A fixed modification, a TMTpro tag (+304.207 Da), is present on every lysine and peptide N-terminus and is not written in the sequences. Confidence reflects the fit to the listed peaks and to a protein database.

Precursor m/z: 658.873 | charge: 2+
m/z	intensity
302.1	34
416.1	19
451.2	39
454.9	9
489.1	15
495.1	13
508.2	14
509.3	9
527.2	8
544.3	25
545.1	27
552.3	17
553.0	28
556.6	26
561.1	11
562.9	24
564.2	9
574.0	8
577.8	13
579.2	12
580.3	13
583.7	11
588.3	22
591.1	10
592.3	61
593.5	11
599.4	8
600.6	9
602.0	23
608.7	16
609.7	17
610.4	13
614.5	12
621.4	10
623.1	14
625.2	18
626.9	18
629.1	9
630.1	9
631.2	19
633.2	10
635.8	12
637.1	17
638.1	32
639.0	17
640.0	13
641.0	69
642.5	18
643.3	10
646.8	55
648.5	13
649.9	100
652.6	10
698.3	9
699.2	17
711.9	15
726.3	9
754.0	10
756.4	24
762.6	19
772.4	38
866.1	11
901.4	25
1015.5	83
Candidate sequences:
* AIVAIENPAD: 0.99
Modified residues: only the fixed ones | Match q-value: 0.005 | Measured neutral mass: 1315.731 Da
Ions assigned:
649.9 precursor-H2O²⁺
1015.5 b7
772.4 b5
302.1 y3
545.1 y5
901.4 b6
588.3 b3
416.1 y4
489.1 b2

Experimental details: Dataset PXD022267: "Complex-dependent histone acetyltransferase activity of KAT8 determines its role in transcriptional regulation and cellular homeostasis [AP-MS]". The sample was sourced from Homo sapiens. Recorded for this sample: strain: THP-1; material: cells, anti-FLAG immunoprecipitate; treatment: anti-FLAG pull-down; mixed bait: parental, FLAG-KANSL2, FLAG-KANSL3, FLAG-KAT8. The protein sample was treated with trypsin for digestion. Data were collected with CID fragmentation on Orbitrap Fusion Lumos. Fragment tolerance: 0.5 m/z.